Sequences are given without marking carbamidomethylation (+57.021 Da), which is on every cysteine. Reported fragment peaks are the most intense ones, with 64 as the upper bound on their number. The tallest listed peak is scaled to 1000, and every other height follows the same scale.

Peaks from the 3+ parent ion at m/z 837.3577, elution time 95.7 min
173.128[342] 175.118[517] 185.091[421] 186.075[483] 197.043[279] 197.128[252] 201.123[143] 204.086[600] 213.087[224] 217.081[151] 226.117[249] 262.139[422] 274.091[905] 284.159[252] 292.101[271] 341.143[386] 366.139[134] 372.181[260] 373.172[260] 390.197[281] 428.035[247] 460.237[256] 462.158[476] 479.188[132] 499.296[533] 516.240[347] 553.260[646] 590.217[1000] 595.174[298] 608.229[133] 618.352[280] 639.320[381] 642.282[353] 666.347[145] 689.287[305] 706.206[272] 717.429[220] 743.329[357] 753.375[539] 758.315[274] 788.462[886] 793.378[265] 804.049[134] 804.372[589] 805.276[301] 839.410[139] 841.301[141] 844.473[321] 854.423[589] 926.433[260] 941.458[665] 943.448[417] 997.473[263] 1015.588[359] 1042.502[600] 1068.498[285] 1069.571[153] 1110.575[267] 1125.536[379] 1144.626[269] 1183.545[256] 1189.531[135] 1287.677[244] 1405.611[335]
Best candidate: QSS[+79.9663]PDQVSPVSEM[+15.9949]TSTSLYQDK (75%) or QS[+79.9663]SPDQVSPVSEM[+15.9949]TSTSLYQDK (20%)
Too few site-determining ions to place the modification firmly.
Measured neutral mass: 2509.051 Da
Fragment ions, assuming the first: y(8) 941.458 | y(4) 553.260 | y(9) 1042.502 | y(7) 854.423 | y(6) 753.375 | y(2) 262.139 | internal PDQ 341.143 | y(10)-CH4SO 1125.536 | y(12) 1405.611 | b(7)-NH3 805.276 | b(5) 595.174 | y(3) 390.197 | b(6)-NH3 706.206 | y(3)-NH3 373.172 | internal VSP 284.159 | y(5) 666.347 | y(10) 1189.531

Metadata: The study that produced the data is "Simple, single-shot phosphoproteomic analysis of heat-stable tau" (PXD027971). The study covers Macaca mulatta and Rattus norvegicus. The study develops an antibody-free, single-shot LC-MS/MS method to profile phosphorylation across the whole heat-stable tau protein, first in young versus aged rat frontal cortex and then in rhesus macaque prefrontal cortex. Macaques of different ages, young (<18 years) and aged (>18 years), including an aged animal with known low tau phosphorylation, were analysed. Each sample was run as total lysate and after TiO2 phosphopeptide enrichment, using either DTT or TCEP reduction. Cleaved with trypsin. Mass spectrometer: Q Exactive.